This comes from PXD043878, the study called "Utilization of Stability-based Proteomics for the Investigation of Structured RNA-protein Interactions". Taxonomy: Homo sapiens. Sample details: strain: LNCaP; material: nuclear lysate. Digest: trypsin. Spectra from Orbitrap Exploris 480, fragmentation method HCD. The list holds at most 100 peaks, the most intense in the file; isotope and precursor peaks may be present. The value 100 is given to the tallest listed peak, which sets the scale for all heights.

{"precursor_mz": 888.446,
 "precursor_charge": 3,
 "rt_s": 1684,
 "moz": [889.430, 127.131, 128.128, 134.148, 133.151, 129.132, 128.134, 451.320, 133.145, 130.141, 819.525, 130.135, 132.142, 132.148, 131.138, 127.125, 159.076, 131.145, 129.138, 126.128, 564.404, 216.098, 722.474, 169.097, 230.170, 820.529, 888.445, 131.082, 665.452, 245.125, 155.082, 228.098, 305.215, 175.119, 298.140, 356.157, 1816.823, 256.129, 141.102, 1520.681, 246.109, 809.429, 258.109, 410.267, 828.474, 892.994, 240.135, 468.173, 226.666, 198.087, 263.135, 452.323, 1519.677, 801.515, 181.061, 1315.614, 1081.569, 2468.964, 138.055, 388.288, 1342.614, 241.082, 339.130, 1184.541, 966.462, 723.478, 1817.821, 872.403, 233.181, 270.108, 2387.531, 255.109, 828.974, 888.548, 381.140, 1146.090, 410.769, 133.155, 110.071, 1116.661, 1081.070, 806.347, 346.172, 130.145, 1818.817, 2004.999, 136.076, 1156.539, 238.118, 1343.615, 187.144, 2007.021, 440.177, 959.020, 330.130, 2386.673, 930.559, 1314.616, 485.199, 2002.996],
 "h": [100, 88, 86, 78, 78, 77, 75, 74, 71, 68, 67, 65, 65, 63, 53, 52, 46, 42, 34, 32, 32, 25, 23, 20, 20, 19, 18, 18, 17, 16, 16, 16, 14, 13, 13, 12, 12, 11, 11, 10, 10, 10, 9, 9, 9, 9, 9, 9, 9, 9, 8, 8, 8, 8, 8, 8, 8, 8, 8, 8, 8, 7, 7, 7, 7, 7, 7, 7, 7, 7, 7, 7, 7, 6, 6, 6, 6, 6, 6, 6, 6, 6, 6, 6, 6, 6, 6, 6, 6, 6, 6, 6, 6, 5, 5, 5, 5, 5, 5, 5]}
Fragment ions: 451.320 y1, 564.404 y2, 665.452 y3, 722.474 y4, 819.525 y5, 410.267 y5^2+, 1116.661 y8, 828.474 y14^2+, 892.994 y15^2+, 1081.070 y19^2+, 159.076 b2, 246.109 b3, 801.515 y5-H2O, 930.559 y6-H2O, 228.098 b3-H2O, 356.157 b4-H2O, 485.199 b5-H2O, 888.445 p^3+, 238.118 int(PGT-H2O), 240.135 int(PAA), 256.129 int(PGT), 298.140 int(PAE), 305.215 tag ion, 126.128 tag reporter, 127.125 tag reporter, 127.131 tag reporter, 128.128 tag reporter, 128.134 tag reporter, 129.132 tag reporter, 129.138 tag reporter, 130.135 tag reporter, 130.141 tag reporter, 130.145 tag reporter, 131.138 tag reporter, 131.145 tag reporter, 132.142 tag reporter, 132.148 tag reporter, 133.145 tag reporter, 133.151 tag reporter, 133.155 tag reporter, 134.148 tag reporter, 410.769 y5^2+ isotope, 452.323 y1 isotope, 723.478 y4 isotope, 820.529 y5 isotope, 828.974 y14^2+ isotope, 1081.569 y19^2+ isotope
Peptide call: TGSQEGTSMEGSRPAAPAEPGTLK[TMTpro], probability 0.99
Chemical formula: C104[13C]7H184N30[15N]2O41S
Calculated monoisotopic mass: 2662.3193 Da
Intensity explained: 73%
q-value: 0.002
From protein: Protein HID1 (HID1, Q8IV36)
Protein positions: 591-614
Organism: Homo sapiens
Neutral mass: 2662.316 Da